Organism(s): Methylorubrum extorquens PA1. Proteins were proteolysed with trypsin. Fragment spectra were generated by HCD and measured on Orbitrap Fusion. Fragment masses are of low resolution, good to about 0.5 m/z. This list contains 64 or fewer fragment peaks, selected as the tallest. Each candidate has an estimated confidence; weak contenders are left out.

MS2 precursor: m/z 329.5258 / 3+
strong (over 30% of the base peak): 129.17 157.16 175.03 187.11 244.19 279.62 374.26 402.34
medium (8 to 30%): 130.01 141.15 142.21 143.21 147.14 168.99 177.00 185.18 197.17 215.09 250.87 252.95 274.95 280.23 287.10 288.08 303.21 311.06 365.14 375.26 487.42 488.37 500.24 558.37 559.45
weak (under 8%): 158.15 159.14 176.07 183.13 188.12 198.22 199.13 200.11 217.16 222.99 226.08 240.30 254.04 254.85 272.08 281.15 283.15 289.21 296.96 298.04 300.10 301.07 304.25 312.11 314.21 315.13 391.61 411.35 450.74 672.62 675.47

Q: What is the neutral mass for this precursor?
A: By the relation M = (m/z − 1.00728) × 3, M is 985.556 Da.

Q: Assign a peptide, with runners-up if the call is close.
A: EGEIAIAKR [99%]

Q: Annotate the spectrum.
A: 157.16 (y1-H2O), 168.99 (b2-H2O), 175.03 (y1), 187.11 (b2), 215.09 (b4(2+)), 244.19 (y4(2+)), 250.87 (b5(2+)), 279.62 (y5(2+)), 288.08 (a3), 303.21 (y2), 374.26 (y3), 375.26 (y3 M+1), 487.42 (y4), 500.24 (b5), 558.37 (y5), 559.45 (y5 M+1)

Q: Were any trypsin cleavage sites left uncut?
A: missed=1; after K8.

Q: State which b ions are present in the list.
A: b2, b4 and b5.

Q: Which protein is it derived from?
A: RNA polymerase sigma factor RpoD (rpoD, A0A2N9AYB8), residues 151 to 159.